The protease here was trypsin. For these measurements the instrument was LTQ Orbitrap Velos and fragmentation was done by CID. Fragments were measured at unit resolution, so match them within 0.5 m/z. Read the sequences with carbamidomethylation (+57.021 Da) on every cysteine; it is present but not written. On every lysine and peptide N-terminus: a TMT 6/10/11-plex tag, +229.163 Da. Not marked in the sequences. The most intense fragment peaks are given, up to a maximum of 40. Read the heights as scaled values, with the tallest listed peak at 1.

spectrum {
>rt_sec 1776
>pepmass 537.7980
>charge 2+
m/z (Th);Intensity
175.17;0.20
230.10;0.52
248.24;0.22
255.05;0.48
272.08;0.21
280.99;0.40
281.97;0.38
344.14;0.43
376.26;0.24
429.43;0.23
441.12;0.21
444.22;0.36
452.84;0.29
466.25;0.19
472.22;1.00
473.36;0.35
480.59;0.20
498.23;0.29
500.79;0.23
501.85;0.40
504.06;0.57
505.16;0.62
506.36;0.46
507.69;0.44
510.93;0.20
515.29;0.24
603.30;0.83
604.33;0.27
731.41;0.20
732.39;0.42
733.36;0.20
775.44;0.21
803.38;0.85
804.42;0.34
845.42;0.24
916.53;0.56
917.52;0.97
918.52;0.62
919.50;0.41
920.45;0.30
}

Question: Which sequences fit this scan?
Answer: NQPYAPR - 99%

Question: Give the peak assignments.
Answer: y1 = 175.17, y2 = 272.08, b1 = 344.14, a2 = 444.22, b2 = 472.22, b2 isotope = 473.36, y5 = 603.30, y5 isotope = 604.33, y6 = 731.41, b4 = 732.39, b4 isotope = 733.36, a5 = 775.44, b5 = 803.38, b5 isotope = 804.42

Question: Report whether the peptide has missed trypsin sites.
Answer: No, none.

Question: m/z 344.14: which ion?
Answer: That's b1 at m/z 344.14, in other words the first residue (N), charge 1+.

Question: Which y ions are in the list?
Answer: y1, y2, y5 and y6.

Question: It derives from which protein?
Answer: Rho GDP-dissociation inhibitor (PECAL_2P26990, A0A8J2SLU9), residues 11 to 17.